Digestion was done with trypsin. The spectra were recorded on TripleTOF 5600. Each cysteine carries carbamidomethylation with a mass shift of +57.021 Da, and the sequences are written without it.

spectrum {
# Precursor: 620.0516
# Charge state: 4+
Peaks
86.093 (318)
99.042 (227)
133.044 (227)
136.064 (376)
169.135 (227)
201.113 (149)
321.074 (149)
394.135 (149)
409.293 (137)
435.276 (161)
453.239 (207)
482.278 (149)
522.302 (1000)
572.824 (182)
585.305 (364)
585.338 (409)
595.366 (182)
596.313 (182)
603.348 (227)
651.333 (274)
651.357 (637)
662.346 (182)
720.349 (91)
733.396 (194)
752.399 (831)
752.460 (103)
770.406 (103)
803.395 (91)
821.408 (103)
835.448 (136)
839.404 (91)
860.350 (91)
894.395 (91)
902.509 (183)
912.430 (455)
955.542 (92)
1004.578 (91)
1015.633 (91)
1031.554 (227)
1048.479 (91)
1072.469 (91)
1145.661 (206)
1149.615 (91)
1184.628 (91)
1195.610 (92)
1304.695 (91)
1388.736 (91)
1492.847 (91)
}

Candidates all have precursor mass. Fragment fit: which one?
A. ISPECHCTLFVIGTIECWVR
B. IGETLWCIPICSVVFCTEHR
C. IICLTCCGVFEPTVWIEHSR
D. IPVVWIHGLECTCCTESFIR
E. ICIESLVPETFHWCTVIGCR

(D)
Tally of matched b and y ions: 0 for A, 0 for B, 0 for C, 9 for D and 0 for E.

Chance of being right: 0.99
Fragment ions:
ion	m/z
y3	435.276
y4	522.302
y5	651.357
y6	752.399
y7	912.430
y8	1072.469
b5	595.366
b9	1015.633
b10^2+	572.824
b11	1304.695
int(CC)	321.074
int(PVVW)	482.278
imm. C(cam)	133.044